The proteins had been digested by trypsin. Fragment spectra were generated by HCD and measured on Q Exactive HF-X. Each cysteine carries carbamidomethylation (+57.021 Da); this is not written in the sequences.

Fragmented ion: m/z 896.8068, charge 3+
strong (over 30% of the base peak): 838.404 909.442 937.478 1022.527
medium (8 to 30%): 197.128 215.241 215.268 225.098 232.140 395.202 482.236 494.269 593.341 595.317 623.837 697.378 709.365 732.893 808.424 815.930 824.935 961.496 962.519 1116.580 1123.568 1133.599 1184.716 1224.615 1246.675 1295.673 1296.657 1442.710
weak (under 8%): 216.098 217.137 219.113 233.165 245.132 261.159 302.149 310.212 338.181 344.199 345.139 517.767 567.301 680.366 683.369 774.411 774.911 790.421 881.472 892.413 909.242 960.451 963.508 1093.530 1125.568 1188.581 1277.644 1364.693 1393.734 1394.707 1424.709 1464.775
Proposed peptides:
  SHIGVVSQEPVLFATTIAENISYGR: 0.99
Elemental formula: C120H190N32O38
Theoretical neutral mass: 2687.3919 Da
Mass error: +2.5 ppm
Backbone bonds with an ion: 21 of 24
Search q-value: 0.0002
Residues whose order the peaks leave open: S1-H2, S22-Y23, G24-R25
Ion assignments:
* 197.128 = int(PV)
* 216.098 = int(SQ)
* 219.113 = int(FA)
* 225.098 = b2
* 232.140 = y2
* 233.165 = int(LF-CO)
* 261.159 = int(LF)
* 310.212 = int(PVL)
* 338.181 = b3
* 345.139 = int(SQE)
* 395.202 = b4
* 482.236 = y4
* 494.269 = b5
* 517.767 = b10^2
* 567.301 = b11^2
* 593.341 = b6
* 595.317 = y5
* 623.837 = b12^2
* 680.366 = b7
* 697.378 = b13^2
* 709.365 = y6
* 732.893 = b14^2
* 774.411 = b15-H2O^2
* 774.911 = b15-NH3^2
* 790.421 = b8-H2O
* 808.424 = b8
* 824.935 = b16-H2O^2
* 838.404 = y7
* 881.472 = b17-H2O^2
* 892.413 = y8-NH3
* 909.442 = y8
* 937.478 = b9
* 1022.527 = y9
* 1116.580 = b11-NH3
* 1123.568 = y10
* 1133.599 = b11
* 1224.615 = y11
* 1246.675 = b12
* 1277.644 = y12-H2O
* 1295.673 = y12
* 1393.734 = b13
* 1424.709 = y13-H2O
* 1442.710 = y13
* 1464.775 = b14